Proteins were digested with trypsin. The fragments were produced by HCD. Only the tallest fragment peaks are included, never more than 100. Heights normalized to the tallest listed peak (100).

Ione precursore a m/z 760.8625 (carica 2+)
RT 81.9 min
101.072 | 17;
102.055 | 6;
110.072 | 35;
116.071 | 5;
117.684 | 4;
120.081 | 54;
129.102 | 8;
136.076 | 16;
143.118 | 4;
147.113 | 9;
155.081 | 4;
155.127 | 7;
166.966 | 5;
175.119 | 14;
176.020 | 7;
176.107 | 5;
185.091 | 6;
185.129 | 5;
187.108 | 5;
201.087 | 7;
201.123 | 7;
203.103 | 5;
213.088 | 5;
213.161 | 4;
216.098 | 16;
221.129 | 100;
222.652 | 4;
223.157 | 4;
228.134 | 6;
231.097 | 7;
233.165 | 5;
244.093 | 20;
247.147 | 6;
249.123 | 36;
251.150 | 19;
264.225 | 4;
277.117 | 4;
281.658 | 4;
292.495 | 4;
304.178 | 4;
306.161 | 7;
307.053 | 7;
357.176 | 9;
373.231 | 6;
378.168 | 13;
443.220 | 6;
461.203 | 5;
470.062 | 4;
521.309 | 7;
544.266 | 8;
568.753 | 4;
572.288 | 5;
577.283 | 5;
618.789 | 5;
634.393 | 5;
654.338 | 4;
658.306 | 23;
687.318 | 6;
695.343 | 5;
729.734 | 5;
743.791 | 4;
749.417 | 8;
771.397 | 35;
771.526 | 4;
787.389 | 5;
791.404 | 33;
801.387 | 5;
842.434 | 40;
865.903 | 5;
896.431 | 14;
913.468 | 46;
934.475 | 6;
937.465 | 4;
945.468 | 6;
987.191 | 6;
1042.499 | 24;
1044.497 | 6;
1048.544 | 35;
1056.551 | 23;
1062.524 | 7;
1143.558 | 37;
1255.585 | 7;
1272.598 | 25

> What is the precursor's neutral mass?
The calculation (m/z − 1.00728) × 2 returns 1519.710 Da.

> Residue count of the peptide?
The peptide has 13 residues.

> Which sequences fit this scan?
  TFETEAALNTHMR	confident, 99%

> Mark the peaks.
175.119 is y1, 306.161 is y2, 443.220 is y3, 544.266 is y4, 658.306 is y5, 771.397 is y6, 842.434 is y7, 913.468 is y8, 1042.499 is y9, 1143.558 is y10, 572.288 is y10^2+, 1272.598 is y11, 249.123 is b2, 378.168 is b3, 896.431 is y8-NH3, 1255.585 is y11-NH3, 461.203 is b4-H2O, 221.129 is a2, 185.129 is int. AL, 201.087 is int. EA, 203.103 is int. ET-CO, 213.088 is int. ET-H2O, 216.098 is int. NT, 228.134 is int. LN, 231.097 is int. ET, 277.117 is int. FE, 102.055 is imm(E), 110.072 is imm(H), 120.081 is imm(F)

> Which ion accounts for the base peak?
The peak at m/z 221.129 belongs to a2, i.e. the first 2 residues (TF), charge 1+, minus CO.

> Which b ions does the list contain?
b2 and b3.